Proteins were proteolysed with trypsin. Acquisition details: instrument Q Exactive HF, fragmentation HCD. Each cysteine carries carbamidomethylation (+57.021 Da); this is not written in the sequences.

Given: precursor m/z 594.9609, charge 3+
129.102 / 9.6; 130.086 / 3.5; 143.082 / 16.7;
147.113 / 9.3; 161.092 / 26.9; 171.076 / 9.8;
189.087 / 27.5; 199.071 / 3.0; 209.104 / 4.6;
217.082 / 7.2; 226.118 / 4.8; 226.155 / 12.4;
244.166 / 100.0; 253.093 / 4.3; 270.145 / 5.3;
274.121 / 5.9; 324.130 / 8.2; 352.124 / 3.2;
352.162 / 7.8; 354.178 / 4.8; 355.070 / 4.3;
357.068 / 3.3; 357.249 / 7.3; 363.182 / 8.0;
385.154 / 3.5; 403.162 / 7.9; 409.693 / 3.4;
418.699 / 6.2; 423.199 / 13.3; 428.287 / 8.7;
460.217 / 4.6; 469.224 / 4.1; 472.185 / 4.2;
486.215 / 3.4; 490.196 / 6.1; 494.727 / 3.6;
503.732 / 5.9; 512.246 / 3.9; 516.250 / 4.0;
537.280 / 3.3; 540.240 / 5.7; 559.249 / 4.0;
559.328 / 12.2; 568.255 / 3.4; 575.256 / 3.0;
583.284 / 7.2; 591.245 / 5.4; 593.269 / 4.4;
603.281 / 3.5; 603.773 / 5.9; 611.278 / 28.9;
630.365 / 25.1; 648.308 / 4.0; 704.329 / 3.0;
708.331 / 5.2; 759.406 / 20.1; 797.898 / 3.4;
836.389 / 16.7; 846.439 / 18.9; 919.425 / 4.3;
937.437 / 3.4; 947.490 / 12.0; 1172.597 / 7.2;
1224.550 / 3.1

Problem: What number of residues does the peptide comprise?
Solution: Residue count: 17.

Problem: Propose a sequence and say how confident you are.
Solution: STVDHAPQTSEAMAIPK 99%

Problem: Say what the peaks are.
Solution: 129.10 = y1-18, 130.09 = y1-17, 147.11 = y1, 161.09 = a2, 171.08 = b2-18, 189.09 = b2, 199.07 = int SE-18, 209.10 = int HA, 217.08 = int SE, 226.12 = int PQ, 226.16 = y2-18, 244.17 = y2, 253.09 = int DH, 270.15 = b3-18, 274.12 = int AMA, 324.13 = int DHA, 352.16 = int VDH, 357.25 = y3, 403.16 = int EAMA, 409.69 = b8-18^2, 418.70 = b8^2, 423.20 = int VDHA, 428.29 = y4, 460.22 = b9-18^2, 469.22 = b9^2, 503.73 = b10-18^2, 512.25 = a5, 540.24 = b5, 559.33 = y5, 568.26 = b11-18^2, 583.28 = a6, 593.27 = b6-18, 603.77 = b12-18^2, 611.28 = b6, 630.37 = y6, 708.33 = b7, 759.41 = y7, 797.90 = y15^2, 836.39 = b8, 846.44 = y8, 919.43 = b9-18, 937.44 = b9, 947.49 = y9, 1172.60 = y11, 1224.55 = b12

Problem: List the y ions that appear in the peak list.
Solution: y1, y2, y3, y4, y5, y6, y7, y8, y9, y11 and y15.

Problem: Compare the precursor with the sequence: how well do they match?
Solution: Calculated m/z 594.9612 implies an error of -0.5 ppm.